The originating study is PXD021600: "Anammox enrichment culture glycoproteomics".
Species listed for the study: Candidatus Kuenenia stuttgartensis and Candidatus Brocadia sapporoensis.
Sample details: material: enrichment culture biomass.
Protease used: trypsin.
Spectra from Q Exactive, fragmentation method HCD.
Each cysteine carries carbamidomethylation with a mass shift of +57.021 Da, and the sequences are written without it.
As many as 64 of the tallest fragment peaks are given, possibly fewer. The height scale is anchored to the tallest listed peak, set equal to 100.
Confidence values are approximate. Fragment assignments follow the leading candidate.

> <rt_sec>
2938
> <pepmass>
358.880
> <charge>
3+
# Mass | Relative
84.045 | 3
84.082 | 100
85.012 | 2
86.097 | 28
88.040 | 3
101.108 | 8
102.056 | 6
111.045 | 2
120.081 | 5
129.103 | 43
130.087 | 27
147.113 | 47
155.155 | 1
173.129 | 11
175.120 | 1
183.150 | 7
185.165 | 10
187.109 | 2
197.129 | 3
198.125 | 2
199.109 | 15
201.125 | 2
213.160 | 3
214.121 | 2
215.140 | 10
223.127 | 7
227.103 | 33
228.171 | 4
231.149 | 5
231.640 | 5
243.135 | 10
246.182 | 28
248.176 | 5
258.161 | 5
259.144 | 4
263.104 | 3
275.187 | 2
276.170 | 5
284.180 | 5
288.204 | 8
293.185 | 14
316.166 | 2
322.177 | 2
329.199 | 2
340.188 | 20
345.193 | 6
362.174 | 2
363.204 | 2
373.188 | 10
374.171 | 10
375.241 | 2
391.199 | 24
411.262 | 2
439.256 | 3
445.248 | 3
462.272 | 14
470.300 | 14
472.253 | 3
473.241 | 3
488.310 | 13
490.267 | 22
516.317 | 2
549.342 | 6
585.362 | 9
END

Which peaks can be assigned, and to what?
y1 +K (147.113); y2 +V (246.182); y4 +EI (488.310); y5 +P (585.362); y5 2+ (293.185); b2 +KF (276.170); b3 +D (391.199); b4 +V (490.267); y1-H2O (129.103); y1-NH3 (130.087); y2-H2O (228.171); y4-H2O (470.300); y5-H2O 2+ (284.180); b2-H2O (258.161); b2-NH3 (259.144); b3-H2O (373.188); b3-NH3 (374.171); b4-H2O (472.253); b4-NH3 (473.241); a1 (101.108); a2 (248.176); a3 (363.204); a4 (462.272); int(IV-CO) (185.165); int(VP) (197.129); int(PE-CO) (199.109); int(IV) (213.160); int(EI-CO) (215.140); int(PE) (227.103); int(EI) (243.135); int(FD) (263.104); int(PEI-H2O) (322.177); int(PEI) (340.188); int(FDV) (362.174); int(VPEI) (439.256); immonium E-H2O (84.045); immonium K-NH3 (84.082); immonium L/I (86.097); immonium D (88.040); immonium E (102.056); immonium F (120.081)

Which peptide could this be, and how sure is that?
  KFDVPEIVK (prob. 0.99)

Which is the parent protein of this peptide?
Rhamnogalacturonan lyase domain-containing protein (kustd1713, Q1PZE4, Kuenenia stuttgartiensis), residues 171 to 179; the same sequence is also encoded elsewhere (other genes: 1).

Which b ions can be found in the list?
b2, b3 and b4.